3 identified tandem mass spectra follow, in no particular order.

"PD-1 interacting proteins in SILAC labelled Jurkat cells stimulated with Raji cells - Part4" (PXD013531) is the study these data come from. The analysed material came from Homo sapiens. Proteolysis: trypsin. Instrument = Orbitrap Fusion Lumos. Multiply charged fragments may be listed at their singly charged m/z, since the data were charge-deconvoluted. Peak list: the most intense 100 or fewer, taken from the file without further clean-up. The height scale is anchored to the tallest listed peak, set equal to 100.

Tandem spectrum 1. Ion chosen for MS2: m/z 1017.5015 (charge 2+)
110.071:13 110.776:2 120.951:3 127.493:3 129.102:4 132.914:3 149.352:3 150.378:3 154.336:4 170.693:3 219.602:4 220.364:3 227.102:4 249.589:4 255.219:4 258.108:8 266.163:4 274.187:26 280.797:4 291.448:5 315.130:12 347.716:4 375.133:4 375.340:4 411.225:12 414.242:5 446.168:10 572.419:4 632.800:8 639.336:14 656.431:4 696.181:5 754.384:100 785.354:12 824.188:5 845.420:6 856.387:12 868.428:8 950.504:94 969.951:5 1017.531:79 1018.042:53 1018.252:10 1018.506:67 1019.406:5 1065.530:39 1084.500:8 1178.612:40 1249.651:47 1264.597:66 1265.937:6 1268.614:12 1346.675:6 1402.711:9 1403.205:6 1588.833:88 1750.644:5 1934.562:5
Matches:
#1 MGGEAPELALDPVPQDASTK(+8) | 90%
Protein match: Apoptosis regulator BAX (BAX, Q07812)
Protein positions: 38-57
Fragment matches:
ion	m/z
int(PE)	227.102
int(GEA)	258.108
int(QDA)	315.130
b4	375.133
int(APEL)	411.225
y4	414.242
b5	446.168
int(PELALD)	639.336
y7	754.384
b8	785.354
b9	856.387
y9	950.504
y10	1065.530
b11	1084.500
y11	1178.612
y12	1249.651
y15	1588.833

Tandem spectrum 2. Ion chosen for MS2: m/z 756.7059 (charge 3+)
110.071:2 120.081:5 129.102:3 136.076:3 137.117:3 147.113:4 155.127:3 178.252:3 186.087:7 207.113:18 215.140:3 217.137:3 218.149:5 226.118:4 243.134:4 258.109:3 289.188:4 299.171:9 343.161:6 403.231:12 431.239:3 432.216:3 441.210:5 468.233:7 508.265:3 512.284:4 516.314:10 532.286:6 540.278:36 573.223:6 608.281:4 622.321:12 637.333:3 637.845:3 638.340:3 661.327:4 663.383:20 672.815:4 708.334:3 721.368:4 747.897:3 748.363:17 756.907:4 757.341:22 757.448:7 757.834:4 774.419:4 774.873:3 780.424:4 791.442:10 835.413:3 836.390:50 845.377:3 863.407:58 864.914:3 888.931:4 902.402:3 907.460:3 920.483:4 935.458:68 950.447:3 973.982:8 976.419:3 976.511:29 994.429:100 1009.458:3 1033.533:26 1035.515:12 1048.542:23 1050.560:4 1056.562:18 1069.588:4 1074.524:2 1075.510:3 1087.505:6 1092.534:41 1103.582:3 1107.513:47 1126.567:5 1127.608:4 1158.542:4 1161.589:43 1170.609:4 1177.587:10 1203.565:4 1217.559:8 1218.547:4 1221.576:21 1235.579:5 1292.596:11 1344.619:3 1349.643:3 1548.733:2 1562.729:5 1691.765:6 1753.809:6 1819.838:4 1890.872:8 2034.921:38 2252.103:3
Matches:
#1 TTTHVPPELGQIMDSETFEK(+8) | 99%
Protein match: CAAX prenyl protease 1 homolog (ZMPSTE24, O75844)
Protein positions: 47-66
Fragment matches:
ion	m/z
imm. H	110.071
imm. F	120.081
y1-H2O	137.117
y1	155.127
int(LGQ)	299.171
y3	431.239
b8(2+)	432.216
b4	441.210
b10-H2O(2+)	508.265
a5	512.284
y4	532.286
b5	540.278
int(PPELGQ)	622.321
b6	637.333
b12(2+)	637.845
y5	661.327
y6	748.363
y7-H2O	845.377
y15(2+)	864.914
y17-H2O(2+)	973.982
y8-H2O	976.419
b9	976.511
y8	994.429
b10	1033.533
y19-NH3(2+)	1075.510
y9	1107.513
b11	1161.589
y10-H2O	1217.559
y10-NH3	1218.547
y10	1235.579
y11	1292.596
b17-H2O	1819.838

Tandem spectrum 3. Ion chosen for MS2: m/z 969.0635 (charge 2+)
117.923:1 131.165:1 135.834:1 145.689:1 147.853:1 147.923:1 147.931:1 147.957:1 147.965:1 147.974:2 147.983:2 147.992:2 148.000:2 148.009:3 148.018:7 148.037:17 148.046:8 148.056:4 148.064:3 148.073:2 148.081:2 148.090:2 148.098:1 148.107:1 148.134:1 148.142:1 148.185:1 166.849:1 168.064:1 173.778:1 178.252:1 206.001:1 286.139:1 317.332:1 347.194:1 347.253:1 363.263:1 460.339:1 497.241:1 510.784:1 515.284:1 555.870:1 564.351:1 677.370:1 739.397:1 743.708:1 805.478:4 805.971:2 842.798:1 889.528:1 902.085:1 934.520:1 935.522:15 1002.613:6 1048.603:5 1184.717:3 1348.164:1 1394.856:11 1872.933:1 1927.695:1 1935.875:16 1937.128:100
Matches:
#1 VLDSGAPIK(+8)IPVGPETLGR(+10) | 90%
Protein match: ATP synthase F(1) complex subunit beta, mitochondrial (ATP5F1B, P06576)
Protein positions: 125-143
Fragment matches:
ion	m/z
y7	739.397
y16(2+)	805.478
b9	889.528
y9	935.522
b10	1002.613
y10	1048.603
y11	1184.717
y13	1394.856
prec	1937.128